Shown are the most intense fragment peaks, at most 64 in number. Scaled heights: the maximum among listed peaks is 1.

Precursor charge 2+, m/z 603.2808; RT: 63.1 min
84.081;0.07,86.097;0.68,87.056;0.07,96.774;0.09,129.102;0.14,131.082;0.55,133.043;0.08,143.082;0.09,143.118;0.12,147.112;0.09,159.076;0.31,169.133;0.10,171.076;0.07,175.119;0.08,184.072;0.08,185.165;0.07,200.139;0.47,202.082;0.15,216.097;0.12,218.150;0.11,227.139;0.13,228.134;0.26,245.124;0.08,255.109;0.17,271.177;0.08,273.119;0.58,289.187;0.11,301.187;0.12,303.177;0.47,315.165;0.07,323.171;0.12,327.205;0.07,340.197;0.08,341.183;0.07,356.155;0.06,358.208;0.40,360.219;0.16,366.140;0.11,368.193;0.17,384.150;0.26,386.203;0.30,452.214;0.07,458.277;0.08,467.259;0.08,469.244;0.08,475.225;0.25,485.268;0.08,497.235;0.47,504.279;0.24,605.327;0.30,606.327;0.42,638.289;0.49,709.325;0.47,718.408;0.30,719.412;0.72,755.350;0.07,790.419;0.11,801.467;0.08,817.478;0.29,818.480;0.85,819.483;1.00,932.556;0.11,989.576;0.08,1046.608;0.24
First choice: (pyro)-QASNLAYGDQR (99%)
Calculated monoisotopic mass: 1204.5473 Da
Mass error: -0.2 ppm
Intensity explained: 25%
Bonds covered: 6 of 10
From protein: High-affinity branched-chain amino acid transport ATP-binding protein LivG (livG, P0A9S8)
Fragment assignments:
* 86.097 = immonium L/I
* 638.289 = y5+
* 497.235 = b5+
* 709.325 = y6+
* 303.177 = y2+
* 384.150 = b4+
* 475.225 = y4+
* 366.140 = b4-H2O+
* 175.119 = y1+
* 469.244 = a5+
* 87.056 = immonium N
* 315.165 = SNL internal
* 356.155 = a4+
Probably co-isolated: SAGGIVLTGSAAAK, charge 2, m/z 601.84; its peaks: y1+ 147.112, b2+ 159.076, b3+ 216.097, y2+ 218.150, b4+ 273.119, y3+ 289.187, b5+ 386.203, b6+ 485.268, y6+ 504.279, y7+ 605.327, y8+ 718.408, y9+ 817.478

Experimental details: The study's record names Escherichia coli and Bacillus subtilis subsp. subtilis 6051-HGW. Sample conditions: strain: K12; material: cells; medium: M9 minimal medium with glucose; treatment: glucose-2-13C labeling; dose: 0% 13C2 glucose (natural abundance). Enzyme: trypsin. Instrument and fragmentation method: Q Exactive Plus, HCD.